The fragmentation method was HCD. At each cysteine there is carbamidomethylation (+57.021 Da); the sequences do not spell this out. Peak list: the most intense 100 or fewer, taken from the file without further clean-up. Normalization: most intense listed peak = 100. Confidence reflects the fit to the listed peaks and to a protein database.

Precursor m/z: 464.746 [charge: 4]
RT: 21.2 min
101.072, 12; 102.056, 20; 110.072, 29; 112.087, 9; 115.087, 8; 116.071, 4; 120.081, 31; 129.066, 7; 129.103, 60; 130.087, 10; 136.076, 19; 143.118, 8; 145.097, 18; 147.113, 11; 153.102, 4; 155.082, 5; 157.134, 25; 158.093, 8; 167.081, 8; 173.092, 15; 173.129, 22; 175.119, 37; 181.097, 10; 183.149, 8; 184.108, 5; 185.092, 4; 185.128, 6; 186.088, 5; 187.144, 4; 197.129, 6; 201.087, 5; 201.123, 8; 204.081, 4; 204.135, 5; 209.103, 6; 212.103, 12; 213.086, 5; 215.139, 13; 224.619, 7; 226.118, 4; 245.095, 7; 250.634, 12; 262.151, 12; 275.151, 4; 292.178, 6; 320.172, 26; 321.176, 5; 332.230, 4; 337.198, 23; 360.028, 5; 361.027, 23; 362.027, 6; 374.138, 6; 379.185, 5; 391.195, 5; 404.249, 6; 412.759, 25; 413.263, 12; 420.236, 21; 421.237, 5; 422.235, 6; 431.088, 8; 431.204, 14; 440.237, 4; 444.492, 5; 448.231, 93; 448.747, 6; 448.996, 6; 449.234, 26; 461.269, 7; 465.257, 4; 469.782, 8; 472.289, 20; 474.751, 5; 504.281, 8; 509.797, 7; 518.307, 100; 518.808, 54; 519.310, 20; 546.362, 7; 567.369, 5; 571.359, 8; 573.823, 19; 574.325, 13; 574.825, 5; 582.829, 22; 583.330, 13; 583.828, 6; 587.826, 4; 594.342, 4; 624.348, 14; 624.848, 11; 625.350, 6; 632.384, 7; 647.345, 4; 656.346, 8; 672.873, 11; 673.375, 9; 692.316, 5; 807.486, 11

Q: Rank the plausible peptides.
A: RYQPM(ox)EPNPRVPLSR
Reliability: confident, 99%

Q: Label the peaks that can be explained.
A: 175.119 y1; 262.151 y2; 472.289 y4; 571.359 y5; 412.759 y7^2; 469.782 y8^2; 518.307 y9^2; 582.829 y10^2; 656.346 y11^2; 320.172 b2; 448.231 b3; 224.619 b3^2; 692.316 b5; 158.093 y1-NH3; 807.486 y7-NH3; 404.249 y7-NH3^2; 461.269 y8-NH3^2; 509.797 y9-NH3^2; 573.823 y10-H2O^2; 624.348 y11-CH4SO^2; 647.345 y11-H2O^2; 431.204 b3-NH3; 292.178 a2; 420.236 a3; 448.747 parent-CH4SO^4; 173.129 LS-CO internal; 184.108 PN-CO internal; 197.129 VP internal; 201.123 LS internal; 212.103 PN internal; 226.118 QP internal; 245.095 PM(ox) internal; 374.138 PM(ox)E internal; 465.257 PNPR internal; 101.072 imm(Q); 102.056 imm(E); 112.087 imm(R-NH3); 136.076 imm(Y); 321.176 b2 isotope; 413.263 y7^2 isotope; 421.237 a3 isotope; 448.996 parent-CH4SO^4 isotope; 449.234 b3 isotope; 518.808 y9^2 isotope; 519.310 y9^2 2nd isotope; 574.325 y10-H2O^2 isotope; 574.825 y10-H2O^2 2nd isotope; 583.330 y10^2 isotope; 583.828 y10^2 2nd isotope; 624.848 y11-CH4SO^2 isotope; 625.350 y11-CH4SO^2 2nd isotope

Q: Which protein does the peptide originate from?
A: Myeloperoxidase (MPO, P05164), residues 515 to 529.

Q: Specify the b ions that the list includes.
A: b2, b3 and b5.